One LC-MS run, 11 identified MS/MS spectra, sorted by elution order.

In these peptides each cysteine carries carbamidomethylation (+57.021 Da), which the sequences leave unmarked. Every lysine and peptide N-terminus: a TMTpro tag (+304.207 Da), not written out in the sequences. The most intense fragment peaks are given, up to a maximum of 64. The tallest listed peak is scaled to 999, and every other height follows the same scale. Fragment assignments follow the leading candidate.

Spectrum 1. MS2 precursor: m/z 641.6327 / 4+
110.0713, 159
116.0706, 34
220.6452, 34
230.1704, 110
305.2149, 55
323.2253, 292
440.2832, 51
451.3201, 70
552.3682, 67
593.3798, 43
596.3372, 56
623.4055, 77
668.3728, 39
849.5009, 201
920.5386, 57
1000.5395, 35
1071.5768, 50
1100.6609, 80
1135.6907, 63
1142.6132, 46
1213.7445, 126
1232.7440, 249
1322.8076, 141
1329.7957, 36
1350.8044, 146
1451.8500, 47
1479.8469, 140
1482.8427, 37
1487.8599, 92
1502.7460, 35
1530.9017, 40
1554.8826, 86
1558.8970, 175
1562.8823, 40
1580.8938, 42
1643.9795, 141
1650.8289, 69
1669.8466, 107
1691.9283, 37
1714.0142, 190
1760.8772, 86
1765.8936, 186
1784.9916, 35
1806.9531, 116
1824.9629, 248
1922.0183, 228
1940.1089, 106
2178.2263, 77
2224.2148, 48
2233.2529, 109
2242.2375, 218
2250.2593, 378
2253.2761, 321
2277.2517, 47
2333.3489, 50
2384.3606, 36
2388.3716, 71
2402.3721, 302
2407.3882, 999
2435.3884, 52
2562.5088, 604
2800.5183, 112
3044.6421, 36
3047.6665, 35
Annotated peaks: y1 +K 451.3201, y2 +T 552.3682, y3 +A 623.4055, y5 +PE 849.5009, y6 +A 920.5386, b6 1643.9795, whole tag 305.2149
ID: KESKEEAPEATK, fairly confident
Mods: only the fixed ones
Formula: C88[13C]28H195N19[15N]8O35
Theoretical neutral mass: 2562.5011 Da
Precursor error: +0.2 ppm
Share of listed intensity explained: 8%
Backbone bonds with an ion: 5 of 11
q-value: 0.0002
Neutral mass: 2562.502 Da

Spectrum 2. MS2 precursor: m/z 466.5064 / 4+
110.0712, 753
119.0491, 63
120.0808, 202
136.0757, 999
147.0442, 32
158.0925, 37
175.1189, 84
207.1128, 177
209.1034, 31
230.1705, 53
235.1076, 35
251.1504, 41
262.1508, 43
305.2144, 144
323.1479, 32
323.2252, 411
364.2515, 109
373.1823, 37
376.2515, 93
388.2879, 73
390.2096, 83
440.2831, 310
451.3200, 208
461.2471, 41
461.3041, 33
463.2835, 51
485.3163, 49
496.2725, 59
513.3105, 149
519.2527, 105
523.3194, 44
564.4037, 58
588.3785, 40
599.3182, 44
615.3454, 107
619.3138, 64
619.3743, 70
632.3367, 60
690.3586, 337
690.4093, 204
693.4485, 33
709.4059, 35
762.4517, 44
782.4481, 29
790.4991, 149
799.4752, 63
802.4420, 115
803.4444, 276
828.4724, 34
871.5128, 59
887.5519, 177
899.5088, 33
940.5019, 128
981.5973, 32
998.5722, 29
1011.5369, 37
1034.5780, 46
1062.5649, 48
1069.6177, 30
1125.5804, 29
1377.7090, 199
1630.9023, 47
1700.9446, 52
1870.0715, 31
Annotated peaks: y1 +R 175.1189, y2 +S 262.1508, y3 +Q 390.2096, y4 +E 519.2527, y5 +I 632.3367, y7 +LG 802.4420, y1-NH3 158.0925, y3-NH3 373.1823, y8-H2O++ 461.2471, a1 440.2831, int. NAH 323.1479, H immonium 110.0712, Y immonium 136.0757, whole tag 305.2144
ID: YASINAHLGIEQSR, fairly confident
Mods: only the fixed ones
Formula: C75[13C]7H132N22[15N]2O25
Theoretical neutral mass: 1861.9971 Da
Precursor error: -0.3 ppm
Share of listed intensity explained: 39%
Backbone bonds with an ion: 6 of 13
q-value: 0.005
Neutral mass: 1861.996 Da

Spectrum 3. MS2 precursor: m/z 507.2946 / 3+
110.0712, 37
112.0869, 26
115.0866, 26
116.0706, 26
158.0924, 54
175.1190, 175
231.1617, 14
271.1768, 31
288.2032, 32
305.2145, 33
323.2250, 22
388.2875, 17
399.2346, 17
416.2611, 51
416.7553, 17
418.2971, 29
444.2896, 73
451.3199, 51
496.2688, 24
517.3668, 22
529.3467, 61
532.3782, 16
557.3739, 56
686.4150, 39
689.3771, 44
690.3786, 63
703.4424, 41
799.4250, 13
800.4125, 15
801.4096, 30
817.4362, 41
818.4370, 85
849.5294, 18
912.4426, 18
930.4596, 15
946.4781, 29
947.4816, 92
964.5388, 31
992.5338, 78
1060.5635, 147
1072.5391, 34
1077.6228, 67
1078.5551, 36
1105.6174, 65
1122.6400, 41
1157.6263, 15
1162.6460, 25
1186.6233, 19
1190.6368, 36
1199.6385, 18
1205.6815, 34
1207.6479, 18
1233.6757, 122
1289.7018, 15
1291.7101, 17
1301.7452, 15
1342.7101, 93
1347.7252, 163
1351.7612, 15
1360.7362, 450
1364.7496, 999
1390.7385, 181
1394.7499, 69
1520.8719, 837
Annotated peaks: y1 +R 175.1190, y2 +L 288.2032, y3 +Q 416.2611, y4 +L 529.3467, y5 +C 689.3771, y6 +Q 817.4362, y7 +E 946.4781, b1++ +R 231.1617, b3 +LE 703.4424, b5++ +QC 496.2688, y1-NH3 158.0924, y2-NH3 271.1768, y3-NH3 399.2346, y6-NH3 800.4125, b2-NH3 557.3739, b3-NH3 686.4150, R-NH3 immonium 112.0869, whole tag 305.2145
ID: RLEQCLQLR, fairly confident
Mods: only the fixed ones
Formula: C58[13C]7H115N19[15N]2O18S
Theoretical neutral mass: 1518.8625 Da
Precursor error: -0.4 ppm
Share of listed intensity explained: 15%
Backbone bonds with an ion: 8 of 8
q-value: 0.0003
Neutral mass: 1518.862 Da

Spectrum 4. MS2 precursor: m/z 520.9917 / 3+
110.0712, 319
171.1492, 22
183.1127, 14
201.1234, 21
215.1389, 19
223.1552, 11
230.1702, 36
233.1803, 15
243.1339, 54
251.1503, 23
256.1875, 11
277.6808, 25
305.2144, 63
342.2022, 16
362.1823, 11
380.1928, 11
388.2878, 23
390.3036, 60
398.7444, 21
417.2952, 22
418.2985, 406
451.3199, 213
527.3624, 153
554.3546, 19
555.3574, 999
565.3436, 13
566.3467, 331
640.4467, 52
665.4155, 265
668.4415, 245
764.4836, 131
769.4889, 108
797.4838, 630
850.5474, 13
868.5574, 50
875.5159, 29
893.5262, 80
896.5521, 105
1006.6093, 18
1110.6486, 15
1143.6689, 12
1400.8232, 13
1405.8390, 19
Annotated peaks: y1 +K 451.3199, y2 +D 566.3467, y3 +V 665.4155, y4 +V 764.4836, y5 +E 893.5262, y6 +L 1006.6093, y7 +H 1143.6689, b1 +I 418.2985, b2 +H 555.3574, b3 +L 668.4415, b4 +E 797.4838, b5 +V 896.5521, b7 +VD 1110.6486, y5-H2O 875.5159, a1 390.3036, a2 527.3624, a3 640.4467, a4 769.4889, a5 868.5574, int. LE-CO 215.1389, int. HL-CO 223.1552, int. LE 243.1339, int. HL 251.1503, int. LEV 342.2022, int. HLE-H2O 362.1823, int. HLE 380.1928, H immonium 110.0712, whole tag 305.2144
ID: IHLEVVDK, confident
Mods: only the fixed ones
Formula: C59[13C]14H123N13[15N]4O19
Theoretical neutral mass: 1559.9532 Da
Precursor error: +0.0 ppm
Share of listed intensity explained: 94%
Backbone bonds with an ion: 7 of 7
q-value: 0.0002
Neutral mass: 1559.953 Da

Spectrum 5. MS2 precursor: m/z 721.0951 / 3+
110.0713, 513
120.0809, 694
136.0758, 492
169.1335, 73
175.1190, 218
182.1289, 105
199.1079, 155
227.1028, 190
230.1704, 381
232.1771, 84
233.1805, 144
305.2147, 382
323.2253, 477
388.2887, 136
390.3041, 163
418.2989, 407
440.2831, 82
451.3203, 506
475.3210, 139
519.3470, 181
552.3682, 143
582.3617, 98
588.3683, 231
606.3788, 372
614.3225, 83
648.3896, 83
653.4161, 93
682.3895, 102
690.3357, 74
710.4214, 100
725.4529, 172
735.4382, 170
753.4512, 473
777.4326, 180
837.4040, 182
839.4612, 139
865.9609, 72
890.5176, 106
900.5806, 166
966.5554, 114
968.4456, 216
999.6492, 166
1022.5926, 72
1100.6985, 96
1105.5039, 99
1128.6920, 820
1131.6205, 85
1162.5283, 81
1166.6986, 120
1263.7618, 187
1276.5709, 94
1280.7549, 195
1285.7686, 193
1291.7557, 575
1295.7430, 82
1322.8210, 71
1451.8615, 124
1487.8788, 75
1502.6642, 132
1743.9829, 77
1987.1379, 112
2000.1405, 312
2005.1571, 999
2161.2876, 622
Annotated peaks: y1 +K 451.3203, y2 +M 582.3617, y3 +Q 710.4214, y4 +E 839.4612, y9 1743.9829, b1 +L 418.2989, b2 +T 519.3470, b3 +E 648.3896, b4 +E 777.4326, b5 +L 890.5176, b6 +K 1322.8210, b7 +E 1451.8615, a1 390.3041, p 2161.2876, whole tag 305.2147
ID: LTEELKEQMK, confident
Mods: only the fixed ones
Formula: C77[13C]21H168N16[15N]6O28S
Theoretical neutral mass: 2160.2646 Da
Precursor error: -0.5 ppm
Share of listed intensity explained: 23%
Backbone bonds with an ion: 9 of 9
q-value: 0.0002
Neutral mass: 2160.263 Da

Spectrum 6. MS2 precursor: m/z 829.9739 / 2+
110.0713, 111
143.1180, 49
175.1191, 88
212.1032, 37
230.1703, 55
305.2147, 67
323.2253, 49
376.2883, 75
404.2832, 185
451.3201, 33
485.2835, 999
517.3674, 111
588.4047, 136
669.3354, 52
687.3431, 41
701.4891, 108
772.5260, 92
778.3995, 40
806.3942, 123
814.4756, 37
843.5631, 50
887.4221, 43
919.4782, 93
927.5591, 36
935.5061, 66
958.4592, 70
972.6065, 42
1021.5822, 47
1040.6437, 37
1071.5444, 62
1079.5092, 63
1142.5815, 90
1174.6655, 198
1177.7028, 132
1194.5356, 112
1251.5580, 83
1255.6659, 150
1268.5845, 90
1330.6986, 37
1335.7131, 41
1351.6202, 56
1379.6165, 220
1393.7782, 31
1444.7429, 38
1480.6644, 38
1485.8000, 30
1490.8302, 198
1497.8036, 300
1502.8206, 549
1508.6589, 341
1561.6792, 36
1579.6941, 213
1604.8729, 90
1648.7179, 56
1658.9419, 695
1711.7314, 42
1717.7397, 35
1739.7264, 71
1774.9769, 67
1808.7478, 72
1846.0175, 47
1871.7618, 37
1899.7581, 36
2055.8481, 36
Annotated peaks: y1 +R 175.1191, y4 +PNV 485.2835, y6 +SD 687.3431, y8 +AE 887.4221, y9 +A 958.4592, y10 +L 1071.5444, y11 +A 1142.5815, y12 +L 1255.6659, b1 +V 404.2832, b2 +L 517.3674, b3 +A 588.4047, b4 +L 701.4891, b5 +A 772.5260, b6 +A 843.5631, b7 +E 972.6065, b9 +SD 1174.6655, y6-H2O 669.3354, a1 376.2883, p 1658.9419, whole tag 305.2147
ID: VLALAAESDPNVR, confident
Mods: only the fixed ones
Formula: C66[13C]7H124N18[15N]2O23
Theoretical neutral mass: 1657.9324 Da
Precursor error: +0.5 ppm
Share of listed intensity explained: 46%
Backbone bonds with an ion: 9 of 12
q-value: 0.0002
Neutral mass: 1657.933 Da

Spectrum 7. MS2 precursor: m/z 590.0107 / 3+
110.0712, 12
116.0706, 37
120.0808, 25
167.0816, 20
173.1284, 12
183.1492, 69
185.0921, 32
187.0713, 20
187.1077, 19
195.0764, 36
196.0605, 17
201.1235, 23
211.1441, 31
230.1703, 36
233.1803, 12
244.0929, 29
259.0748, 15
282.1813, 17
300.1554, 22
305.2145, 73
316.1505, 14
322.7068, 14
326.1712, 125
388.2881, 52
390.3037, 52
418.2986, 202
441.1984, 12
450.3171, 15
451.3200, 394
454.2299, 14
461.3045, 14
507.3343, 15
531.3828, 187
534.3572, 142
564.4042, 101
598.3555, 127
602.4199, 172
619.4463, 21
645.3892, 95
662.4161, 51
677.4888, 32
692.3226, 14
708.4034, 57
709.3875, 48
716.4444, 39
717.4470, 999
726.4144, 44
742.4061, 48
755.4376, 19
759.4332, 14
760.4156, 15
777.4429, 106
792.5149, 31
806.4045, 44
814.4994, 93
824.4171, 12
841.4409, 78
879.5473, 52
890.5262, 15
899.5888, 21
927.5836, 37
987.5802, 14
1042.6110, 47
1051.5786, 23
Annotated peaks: y1 +K 451.3200, y2 +M[+15.9949] 598.3555, y3 +Q 726.4144, y4 +D 841.4409, y6 +PL 1051.5786, b1 +I 418.2986, b2 +L 531.3828, b3 +A 602.4199, b4 +D 717.4470, b5 +P 814.4994, b6 +L 927.5836, b7 +D 1042.6110, y2-CH4SO 534.3572, y3-CH4SO 662.4161, y3-H2O 708.4034, y3-NH3 709.3875, y4-CH4SO 777.4429, y4-NH3 824.4171, y5-CH4SO 890.5262, y6-CH4SO 987.5802, a1 390.3037, a6 899.5888, int. PL-CO 183.1492, int. AD 187.0713, int. PL 211.1441, int. DQ 244.0929, int. LAD 300.1554, int. DPL 326.1712, int. DPLD 441.1984, int. PLDQ 454.2299, whole tag 305.2145
ID: ILADPLDQM[+15.9949]K, confident
Mods: oxidation on M9
Formula: C66[13C]14H136N14[15N]4O23S
Theoretical neutral mass: 1767.0098 Da
Precursor error: +0.3 ppm
Share of listed intensity explained: 78%
Backbone bonds with an ion: 9 of 9
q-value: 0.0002
Neutral mass: 1767.010 Da

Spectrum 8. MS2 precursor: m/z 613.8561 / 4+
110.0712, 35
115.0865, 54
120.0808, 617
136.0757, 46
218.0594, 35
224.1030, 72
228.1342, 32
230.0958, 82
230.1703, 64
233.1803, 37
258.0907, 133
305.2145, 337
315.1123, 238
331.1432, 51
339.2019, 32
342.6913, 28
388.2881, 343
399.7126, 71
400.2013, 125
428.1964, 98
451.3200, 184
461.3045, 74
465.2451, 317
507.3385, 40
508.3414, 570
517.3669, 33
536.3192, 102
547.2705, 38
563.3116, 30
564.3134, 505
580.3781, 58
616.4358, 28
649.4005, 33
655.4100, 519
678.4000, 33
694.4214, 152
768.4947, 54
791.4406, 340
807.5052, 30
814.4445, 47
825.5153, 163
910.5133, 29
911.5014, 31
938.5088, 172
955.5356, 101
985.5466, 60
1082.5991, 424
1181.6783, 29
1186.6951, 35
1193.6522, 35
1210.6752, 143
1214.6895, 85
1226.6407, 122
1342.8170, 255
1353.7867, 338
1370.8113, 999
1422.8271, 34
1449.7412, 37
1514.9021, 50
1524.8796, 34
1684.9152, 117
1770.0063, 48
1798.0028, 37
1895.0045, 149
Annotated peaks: y1 +K 451.3200, y2 +G 508.3414, y3 +F 655.4100, y4 +L 768.4947, y5 +G 825.5153, y6 +C 985.5466, y7 +P 1082.5991, y8 +K 1514.9021, b1 +C 465.2451, b2 +V 564.3134, b4 +LN 791.4406, b5 +F 938.5088, b6 +K 1370.8113, b8++ +PC 814.4445, b9 +G 1684.9152, b10 +L 1798.0028, b6-NH3 1353.7867, a2 536.3192, a3 649.4005, a5 910.5133, a6 1342.8170, a10 1770.0063, int. CG 218.0594, int. LN 228.1342, int. PC-CO 230.0958, int. PC 258.0907, int. PCG 315.1123, int. CGL 331.1432, int. PCGL 428.1964, int. FK 580.3781, int. NFK 694.4214, int. LNFK 807.5052, F immonium 120.0808, whole tag 305.2145
ID: CVLNFKPCGLFGK, confident
Mods: only the fixed ones
Formula: C94[13C]21H185N21[15N]6O26S2
Theoretical neutral mass: 2451.3952 Da
Precursor error: +0.0 ppm
Share of listed intensity explained: 78%
Backbone bonds with an ion: 11 of 12
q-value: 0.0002
Neutral mass: 2451.395 Da

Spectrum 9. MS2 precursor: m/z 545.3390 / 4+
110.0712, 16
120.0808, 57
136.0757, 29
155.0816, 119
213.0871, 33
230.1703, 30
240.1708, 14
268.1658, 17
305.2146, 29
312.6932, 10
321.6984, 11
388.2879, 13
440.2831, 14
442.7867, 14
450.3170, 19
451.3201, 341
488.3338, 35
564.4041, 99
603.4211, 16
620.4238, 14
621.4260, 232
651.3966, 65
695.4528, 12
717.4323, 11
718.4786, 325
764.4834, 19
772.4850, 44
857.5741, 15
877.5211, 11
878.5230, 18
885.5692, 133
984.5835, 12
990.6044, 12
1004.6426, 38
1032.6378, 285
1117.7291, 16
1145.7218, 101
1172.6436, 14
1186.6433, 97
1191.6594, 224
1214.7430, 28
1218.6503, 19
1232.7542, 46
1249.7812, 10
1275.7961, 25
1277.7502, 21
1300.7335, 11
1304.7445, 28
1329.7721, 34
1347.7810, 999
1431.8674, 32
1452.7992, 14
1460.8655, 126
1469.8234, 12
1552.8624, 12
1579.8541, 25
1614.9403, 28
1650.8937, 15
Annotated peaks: y1 +K 451.3201, y2 +L 564.4041, y3 +G 621.4260, y4 +P 718.4786, b11 1460.8655, b13 +PG 1614.9403, int. PGL 268.1658, F immonium 120.0808, whole tag 305.2146
ID: AGPFSRLLSARPGLK, fairly confident; else HIKDRSNPGIK at M+1, doubtful
Different peptides fit this precursor.
Mods: only the fixed ones
Formula: C87[13C]14H170N24[15N]4O24
Theoretical neutral mass: 2177.3294 Da
Precursor error: -1.1 ppm
Share of listed intensity explained: 31%
Backbone bonds with an ion: 4 of 14
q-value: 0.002
Neutral mass: 2177.327 Da

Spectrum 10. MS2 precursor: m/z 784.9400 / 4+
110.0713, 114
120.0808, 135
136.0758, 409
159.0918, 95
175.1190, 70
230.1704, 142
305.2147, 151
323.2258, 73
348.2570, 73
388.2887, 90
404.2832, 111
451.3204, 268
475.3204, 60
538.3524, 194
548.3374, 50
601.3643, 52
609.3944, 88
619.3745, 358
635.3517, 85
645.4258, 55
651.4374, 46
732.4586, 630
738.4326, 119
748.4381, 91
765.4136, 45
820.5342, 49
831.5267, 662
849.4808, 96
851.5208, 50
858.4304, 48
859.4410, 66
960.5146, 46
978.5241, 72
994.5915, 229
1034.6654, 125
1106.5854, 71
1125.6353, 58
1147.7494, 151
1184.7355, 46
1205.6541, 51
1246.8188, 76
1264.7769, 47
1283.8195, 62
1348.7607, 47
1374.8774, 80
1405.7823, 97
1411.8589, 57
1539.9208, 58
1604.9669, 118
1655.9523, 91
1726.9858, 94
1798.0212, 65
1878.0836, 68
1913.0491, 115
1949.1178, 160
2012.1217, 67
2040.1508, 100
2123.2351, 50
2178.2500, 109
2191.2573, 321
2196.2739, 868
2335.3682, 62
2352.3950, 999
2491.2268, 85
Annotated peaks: y1 +K 451.3204, y2 +S 538.3524, y3 +A 609.3944, y4 +E 738.4326, y5 +I 851.5208, y6 +K 1283.8195, y9 +DQE 1655.9523, y10 +A 1726.9858, y11 +A 1798.0212, y12 +D 1913.0491, y13 +V 2012.1217, b3 +GVS 548.3374, b4 +A 619.3745, b5 +I 732.4586, b6 +V 831.5267, b7 +Y 994.5915, b8 +M 1125.6353, b4-H2O 601.3643, Y immonium 136.0758, whole tag 305.2147
ID: GVSAIVYMVDAADQEKIEASK, confident
Mods: only the fixed ones
Formula: C120[13C]21H233N27[15N]6O43S
Theoretical neutral mass: 3135.7307 Da
Precursor error: +0.0 ppm
Share of listed intensity explained: 41%
Backbone bonds with an ion: 16 of 20
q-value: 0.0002
Neutral mass: 3135.731 Da

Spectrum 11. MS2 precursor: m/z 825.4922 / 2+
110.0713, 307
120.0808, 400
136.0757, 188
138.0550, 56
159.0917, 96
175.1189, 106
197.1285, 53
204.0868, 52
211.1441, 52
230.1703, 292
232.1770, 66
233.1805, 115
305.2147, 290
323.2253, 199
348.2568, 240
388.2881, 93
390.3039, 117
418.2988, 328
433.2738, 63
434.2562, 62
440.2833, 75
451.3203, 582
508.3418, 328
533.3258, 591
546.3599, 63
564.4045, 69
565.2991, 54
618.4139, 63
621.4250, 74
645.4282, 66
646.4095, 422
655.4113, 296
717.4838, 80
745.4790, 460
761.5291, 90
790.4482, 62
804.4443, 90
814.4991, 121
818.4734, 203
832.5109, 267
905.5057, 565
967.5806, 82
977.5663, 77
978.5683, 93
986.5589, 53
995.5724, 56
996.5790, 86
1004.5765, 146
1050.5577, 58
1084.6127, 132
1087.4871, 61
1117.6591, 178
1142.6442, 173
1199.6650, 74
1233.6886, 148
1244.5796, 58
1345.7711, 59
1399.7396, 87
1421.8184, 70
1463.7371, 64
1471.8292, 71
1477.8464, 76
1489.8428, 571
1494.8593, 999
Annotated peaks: y1 +K 451.3203, y2 +G 508.3418, y3 +F 655.4113, y4 +Y 818.4734, y5 +S 905.5057, y6 +V 1004.5765, y7 +L 1117.6591, b1 +L 418.2988, b2 +D 533.3258, b3 +L 646.4095, b4 +V 745.4790, b5 +S 832.5109, b6 +Y 995.5724, b7 +F 1142.6442, b8 +G 1199.6650, y6-H2O 986.5589, b5-H2O 814.4991, b6-H2O 977.5663, a1 390.3039, a3 618.4139, a4 717.4838, a6 967.5806, F immonium 120.0808, Y immonium 136.0757, whole tag 305.2147, b6-H2O 13C 978.5683
ID: LDLVSYFGK, confident
Mods: only the fixed ones
Formula: C66[13C]14H126N12[15N]4O20
Theoretical neutral mass: 1648.9685 Da
Precursor error: +0.8 ppm
Share of listed intensity explained: 55%
Backbone bonds with an ion: 8 of 8
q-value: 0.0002
Neutral mass: 1648.970 Da

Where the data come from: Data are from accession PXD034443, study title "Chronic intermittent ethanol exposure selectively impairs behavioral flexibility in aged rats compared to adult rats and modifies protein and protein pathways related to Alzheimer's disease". The sample material stems from Rattus norvegicus. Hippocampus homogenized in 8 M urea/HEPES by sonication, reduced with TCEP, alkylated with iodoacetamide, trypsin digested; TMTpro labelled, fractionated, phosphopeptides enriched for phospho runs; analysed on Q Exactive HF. Conditions of this sample: material: hippocampus; time: young adult (8 weeks old at start); tmt mix: ethanol gavage and water gavage rats; fraction: 5. Digestion: trypsin. MS instrument: Q Exactive HF.